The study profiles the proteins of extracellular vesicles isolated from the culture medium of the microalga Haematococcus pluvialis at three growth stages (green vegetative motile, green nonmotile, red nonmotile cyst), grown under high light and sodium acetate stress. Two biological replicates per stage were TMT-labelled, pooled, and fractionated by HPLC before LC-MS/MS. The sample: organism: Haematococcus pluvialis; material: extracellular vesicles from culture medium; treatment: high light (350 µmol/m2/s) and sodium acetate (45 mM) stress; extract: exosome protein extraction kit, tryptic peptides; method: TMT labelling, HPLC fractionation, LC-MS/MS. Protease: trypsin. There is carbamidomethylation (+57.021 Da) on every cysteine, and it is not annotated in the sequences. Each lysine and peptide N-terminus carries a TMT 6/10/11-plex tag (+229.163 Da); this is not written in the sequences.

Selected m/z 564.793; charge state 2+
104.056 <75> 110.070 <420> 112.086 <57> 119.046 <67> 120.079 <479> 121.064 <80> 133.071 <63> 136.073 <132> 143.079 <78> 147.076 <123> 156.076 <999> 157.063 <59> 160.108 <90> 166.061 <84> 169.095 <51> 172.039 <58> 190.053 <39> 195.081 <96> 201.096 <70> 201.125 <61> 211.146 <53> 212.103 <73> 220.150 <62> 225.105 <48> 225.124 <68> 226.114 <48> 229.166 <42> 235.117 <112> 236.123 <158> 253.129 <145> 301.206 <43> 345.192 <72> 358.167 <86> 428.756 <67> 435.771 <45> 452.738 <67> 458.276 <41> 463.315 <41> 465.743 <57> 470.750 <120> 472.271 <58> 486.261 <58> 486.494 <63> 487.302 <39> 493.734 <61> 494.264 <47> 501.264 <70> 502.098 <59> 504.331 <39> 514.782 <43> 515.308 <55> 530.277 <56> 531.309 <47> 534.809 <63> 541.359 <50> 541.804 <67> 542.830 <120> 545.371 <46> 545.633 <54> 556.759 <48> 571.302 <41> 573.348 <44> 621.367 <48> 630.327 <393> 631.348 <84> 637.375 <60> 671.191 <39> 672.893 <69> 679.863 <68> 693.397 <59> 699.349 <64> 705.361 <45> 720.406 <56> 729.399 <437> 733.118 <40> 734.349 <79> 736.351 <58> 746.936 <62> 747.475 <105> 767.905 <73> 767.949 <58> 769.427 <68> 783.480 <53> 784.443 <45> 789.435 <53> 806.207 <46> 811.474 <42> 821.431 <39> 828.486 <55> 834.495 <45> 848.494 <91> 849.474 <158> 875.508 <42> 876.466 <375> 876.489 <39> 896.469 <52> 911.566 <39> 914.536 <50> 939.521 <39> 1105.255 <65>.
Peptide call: ADVDVFPH
P(correct): 90%
Chemical formula: C49[13C]4H78N11[15N]O15 | Calculated mass: 1127.5814 Da | Share of listed intensity explained: 38% | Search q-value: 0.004 | Specificity: one end was not made by the enzyme | Residues whose order the peaks leave open: D2-V3
Annotation:
| m/z | ion |
|---|---|
| 110.070 | imm H |
| 120.079 | imm F |
| 156.076 | y1 |
| 235.117 | y2-H2O |
| 253.129 | y2 |
| 301.206 | b1 |
| 487.302 | a3 |
| 515.308 | b3 |
| 630.327 | b4 |
| 729.399 | b5 |
| 876.466 | b6 |